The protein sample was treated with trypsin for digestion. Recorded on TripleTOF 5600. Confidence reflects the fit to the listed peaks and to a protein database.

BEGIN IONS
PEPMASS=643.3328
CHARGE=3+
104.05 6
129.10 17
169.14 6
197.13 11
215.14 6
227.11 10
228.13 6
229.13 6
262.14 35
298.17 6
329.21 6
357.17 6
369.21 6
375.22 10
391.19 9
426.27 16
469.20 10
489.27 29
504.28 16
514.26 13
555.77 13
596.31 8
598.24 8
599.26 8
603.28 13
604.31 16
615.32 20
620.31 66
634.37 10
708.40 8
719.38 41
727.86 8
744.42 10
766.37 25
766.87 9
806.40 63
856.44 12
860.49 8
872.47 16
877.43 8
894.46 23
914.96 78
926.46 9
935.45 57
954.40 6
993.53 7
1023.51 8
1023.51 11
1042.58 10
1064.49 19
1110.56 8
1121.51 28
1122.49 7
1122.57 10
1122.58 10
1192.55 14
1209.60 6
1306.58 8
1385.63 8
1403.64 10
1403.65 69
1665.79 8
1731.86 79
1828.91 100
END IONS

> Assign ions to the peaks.
ion	m/z
imm. M	104.05
y1-H2O	129.10
a2	169.14
internal NL	228.13
y2	262.14
internal PSI	298.17
y3	375.22
internal PSIK	426.27
internal PNAGE	469.20
y4	489.27
b12-H2O^2	596.31
y5-NH3	603.28
y5	620.31
y6	719.38
y14^2	766.37
y7	806.40
y17^2	914.96
y8	935.45
b10	993.53
y9	1064.49
y10	1121.51
b11	1122.58
y11	1192.55
b12	1209.60
y12	1306.58
y13-H2O	1385.63
y13	1403.65
y16	1731.86
y17	1828.91

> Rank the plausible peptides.
VPSIKPNAGEESVMNLDK
Match probability: 99%